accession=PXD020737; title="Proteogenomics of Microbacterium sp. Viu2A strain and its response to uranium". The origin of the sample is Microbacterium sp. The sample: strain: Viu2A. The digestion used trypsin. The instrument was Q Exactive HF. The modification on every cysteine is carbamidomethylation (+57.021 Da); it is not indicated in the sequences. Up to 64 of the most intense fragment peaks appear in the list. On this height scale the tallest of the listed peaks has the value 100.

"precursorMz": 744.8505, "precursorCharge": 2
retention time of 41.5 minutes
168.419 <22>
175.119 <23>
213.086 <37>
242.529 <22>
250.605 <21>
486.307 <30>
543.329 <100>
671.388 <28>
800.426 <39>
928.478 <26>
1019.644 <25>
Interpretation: (ac)-STSDQQEQGPLTR, 0.99
Mods: acetylation on the N-terminus; Molecular formula: C59H97N19O26; Precursor mass error: +0.8 ppm; Explained intensity: 76%; Backbone bonds with an ion: 6 of 12
Annotated peaks: 175.119 [y1 +R], 486.307 [y4 +PLT], 543.329 [y5 +G], 671.388 [y6 +Q], 800.426 [y7 +E], 928.478 [y8 +Q], 213.086 [b2-H2O]